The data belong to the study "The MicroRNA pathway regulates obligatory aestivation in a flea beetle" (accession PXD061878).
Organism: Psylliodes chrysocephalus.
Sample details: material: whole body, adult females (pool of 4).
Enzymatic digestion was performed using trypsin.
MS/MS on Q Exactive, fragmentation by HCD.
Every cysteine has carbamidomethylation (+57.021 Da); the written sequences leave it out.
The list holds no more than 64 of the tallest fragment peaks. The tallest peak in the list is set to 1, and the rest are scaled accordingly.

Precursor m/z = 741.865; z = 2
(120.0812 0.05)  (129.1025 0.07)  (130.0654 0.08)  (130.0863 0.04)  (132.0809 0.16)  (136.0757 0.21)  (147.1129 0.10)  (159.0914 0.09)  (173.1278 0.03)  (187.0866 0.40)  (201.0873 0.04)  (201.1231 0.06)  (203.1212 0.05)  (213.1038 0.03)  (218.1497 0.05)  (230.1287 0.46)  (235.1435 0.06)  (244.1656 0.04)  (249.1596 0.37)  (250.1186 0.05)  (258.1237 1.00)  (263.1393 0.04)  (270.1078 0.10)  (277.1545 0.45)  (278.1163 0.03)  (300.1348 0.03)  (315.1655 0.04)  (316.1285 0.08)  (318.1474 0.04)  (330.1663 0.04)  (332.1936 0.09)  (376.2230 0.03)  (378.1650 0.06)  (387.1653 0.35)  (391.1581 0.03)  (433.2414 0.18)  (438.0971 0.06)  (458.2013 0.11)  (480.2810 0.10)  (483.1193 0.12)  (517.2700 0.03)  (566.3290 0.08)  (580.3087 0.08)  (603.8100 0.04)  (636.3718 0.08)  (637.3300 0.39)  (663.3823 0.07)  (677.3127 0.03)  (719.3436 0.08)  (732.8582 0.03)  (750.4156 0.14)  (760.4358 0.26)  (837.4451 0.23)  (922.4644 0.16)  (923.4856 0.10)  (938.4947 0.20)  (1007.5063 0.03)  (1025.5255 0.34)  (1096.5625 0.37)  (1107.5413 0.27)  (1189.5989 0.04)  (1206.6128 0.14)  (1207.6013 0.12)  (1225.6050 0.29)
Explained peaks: {"y1 +K": 147.1129, "y2 +A": 218.1497, "y3 +N": 332.1936, "y4 +T": 433.2414, "y5 +F": 580.3087, "y6 +G": 637.3300, "y7 +I": 750.4156, "y8 +S": 837.4451, "y9 +T": 938.4947, "y10 +S": 1025.5255, "y11 +A": 1096.5625, "y12 +E": 1225.6050, "b2 +AW": 258.1237, "b3 +E": 387.1653, "b4 +A": 458.2013, "y1-H2O": 129.1025, "y1-NH3": 130.0863, "y2-NH3": 201.1231, "y3-NH3": 315.1655, "y10-H2O": 1007.5063, "y12-H2O": 1207.6013, "a2": 230.1287, "prec-H2O++": 732.8582, "internal EA": 201.0873, "internal WE": 316.1285, "F immonium": 120.0812, "W immonium": 159.0914}
Candidate: AWEASTSIGFTNAK
Assignment confidence: very strong, 99%
Could also be: none
Modifications: none | Monoisotopic mass: 1481.7151 Da | Matched intensity: 56% | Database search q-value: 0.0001 | Observed mass: 1481.715 Da